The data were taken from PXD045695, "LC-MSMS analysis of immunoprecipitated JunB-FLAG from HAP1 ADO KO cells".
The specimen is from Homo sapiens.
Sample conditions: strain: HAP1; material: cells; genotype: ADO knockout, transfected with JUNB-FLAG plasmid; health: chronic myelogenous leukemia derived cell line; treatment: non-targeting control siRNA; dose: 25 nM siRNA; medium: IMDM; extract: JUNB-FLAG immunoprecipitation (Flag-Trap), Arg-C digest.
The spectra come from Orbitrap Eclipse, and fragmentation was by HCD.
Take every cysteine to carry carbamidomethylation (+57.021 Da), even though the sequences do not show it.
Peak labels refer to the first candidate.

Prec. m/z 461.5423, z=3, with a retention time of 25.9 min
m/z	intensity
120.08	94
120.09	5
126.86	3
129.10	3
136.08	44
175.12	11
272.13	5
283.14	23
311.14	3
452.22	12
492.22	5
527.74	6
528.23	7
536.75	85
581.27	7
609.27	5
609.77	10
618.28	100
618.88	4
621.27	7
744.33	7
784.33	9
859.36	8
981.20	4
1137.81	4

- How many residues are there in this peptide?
  It contains 10 residues.

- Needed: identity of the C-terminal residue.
  R, arginine.

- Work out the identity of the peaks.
  120.08 → imm. F
136.08 → imm. Y
175.12 → y1
272.13 → y2-17
283.14 → a2
311.14 → b2
452.22 → y3
492.22 → internal YGRD
527.74 → y8-18^2
528.23 → y8-17^2
536.75 → y8^2
581.27 → y4
609.27 → y9-18^2
609.77 → y9-17^2
618.28 → y9^2
744.33 → y5
784.33 → b6-18
859.36 → y6

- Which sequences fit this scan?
  #1 FYGRDYEYNR - 0.99

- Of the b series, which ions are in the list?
  b2.